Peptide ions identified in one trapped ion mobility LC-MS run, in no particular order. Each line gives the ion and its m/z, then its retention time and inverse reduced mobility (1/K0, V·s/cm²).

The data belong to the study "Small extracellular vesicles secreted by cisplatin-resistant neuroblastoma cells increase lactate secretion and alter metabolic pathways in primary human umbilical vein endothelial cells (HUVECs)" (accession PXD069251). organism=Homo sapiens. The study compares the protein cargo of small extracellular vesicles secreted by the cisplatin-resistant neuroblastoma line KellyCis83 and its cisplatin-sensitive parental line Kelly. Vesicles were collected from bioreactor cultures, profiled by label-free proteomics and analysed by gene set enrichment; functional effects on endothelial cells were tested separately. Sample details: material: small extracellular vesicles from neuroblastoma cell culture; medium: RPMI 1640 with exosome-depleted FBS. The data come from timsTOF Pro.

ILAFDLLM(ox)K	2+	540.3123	45.2	0.874
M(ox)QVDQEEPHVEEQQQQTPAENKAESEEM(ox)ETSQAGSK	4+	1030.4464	17.0	0.957
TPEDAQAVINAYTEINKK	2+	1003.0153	34.3	1.262
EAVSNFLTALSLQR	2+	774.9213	48.7	1.038
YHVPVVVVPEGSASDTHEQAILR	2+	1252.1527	32.0	1.259
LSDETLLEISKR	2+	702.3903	29.0	1.032
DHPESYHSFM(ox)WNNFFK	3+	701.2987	37.6	0.814
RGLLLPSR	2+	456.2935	17.7	0.812
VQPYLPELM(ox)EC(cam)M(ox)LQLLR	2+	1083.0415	48.8	1.215
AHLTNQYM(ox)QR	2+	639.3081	9.4	0.921
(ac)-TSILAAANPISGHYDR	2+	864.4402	35.4	1.133
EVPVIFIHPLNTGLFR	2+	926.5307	50.0	1.177
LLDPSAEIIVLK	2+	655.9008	44.0	0.963
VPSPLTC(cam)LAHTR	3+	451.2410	26.0	0.762
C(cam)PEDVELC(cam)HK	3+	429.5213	12.5	0.737
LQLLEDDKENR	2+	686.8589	18.9	0.989
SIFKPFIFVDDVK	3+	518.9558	45.1	0.840
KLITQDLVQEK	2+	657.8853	21.8	0.972
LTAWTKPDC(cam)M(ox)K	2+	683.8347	14.1	0.957
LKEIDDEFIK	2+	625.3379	25.5	0.939
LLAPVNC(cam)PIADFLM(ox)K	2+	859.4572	49.4	1.107
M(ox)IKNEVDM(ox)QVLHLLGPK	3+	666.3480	33.1	0.929
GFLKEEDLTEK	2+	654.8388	21.6	0.969
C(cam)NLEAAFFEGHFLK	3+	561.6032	43.3	0.865
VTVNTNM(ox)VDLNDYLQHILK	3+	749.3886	47.3	0.977
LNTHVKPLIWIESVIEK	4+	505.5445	46.6	0.812
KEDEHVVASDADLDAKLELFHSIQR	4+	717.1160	33.2	0.949
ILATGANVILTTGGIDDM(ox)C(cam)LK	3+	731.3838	42.3	1.017
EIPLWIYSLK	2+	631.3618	50.3	0.938
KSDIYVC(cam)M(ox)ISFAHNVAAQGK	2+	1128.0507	27.6	1.243
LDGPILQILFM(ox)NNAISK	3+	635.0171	56.4	0.897
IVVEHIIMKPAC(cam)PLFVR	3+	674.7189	36.4	0.924
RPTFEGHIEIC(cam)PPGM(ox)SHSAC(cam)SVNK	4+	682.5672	21.1	0.941
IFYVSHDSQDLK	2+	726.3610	20.8	1.013
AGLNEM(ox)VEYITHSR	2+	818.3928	25.8	1.078
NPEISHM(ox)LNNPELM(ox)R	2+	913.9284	20.2	1.107
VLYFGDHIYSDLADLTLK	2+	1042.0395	50.9	1.253
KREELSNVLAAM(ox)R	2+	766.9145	16.4	1.011
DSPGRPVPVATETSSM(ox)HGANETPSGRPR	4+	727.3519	12.9	0.940
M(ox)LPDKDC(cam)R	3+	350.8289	7.9	0.700
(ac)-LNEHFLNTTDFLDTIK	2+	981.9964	49.9	1.195
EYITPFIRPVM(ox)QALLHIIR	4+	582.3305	56.3	0.873
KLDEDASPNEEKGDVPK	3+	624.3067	11.5	0.885
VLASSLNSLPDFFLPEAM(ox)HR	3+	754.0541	50.5	0.983
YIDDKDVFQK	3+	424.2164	19.4	0.744
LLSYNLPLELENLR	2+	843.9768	51.2	1.072
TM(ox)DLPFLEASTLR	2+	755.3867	43.0	1.016
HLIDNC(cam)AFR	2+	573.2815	18.2	0.887
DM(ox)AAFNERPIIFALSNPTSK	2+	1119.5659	42.9	1.224